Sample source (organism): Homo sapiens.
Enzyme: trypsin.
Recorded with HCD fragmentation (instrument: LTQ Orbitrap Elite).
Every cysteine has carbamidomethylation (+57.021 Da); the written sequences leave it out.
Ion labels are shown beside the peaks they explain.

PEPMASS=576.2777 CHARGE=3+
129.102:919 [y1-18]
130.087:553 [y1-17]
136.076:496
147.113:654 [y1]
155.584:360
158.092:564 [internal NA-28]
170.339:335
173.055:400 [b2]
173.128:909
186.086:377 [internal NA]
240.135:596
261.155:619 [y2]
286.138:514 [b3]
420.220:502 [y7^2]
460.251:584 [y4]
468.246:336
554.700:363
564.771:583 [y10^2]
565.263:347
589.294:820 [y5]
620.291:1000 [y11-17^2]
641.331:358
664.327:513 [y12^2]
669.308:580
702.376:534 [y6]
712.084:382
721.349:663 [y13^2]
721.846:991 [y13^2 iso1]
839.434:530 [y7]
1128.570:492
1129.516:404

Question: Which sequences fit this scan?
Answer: DGINAQGMTHLEAQNK [confident]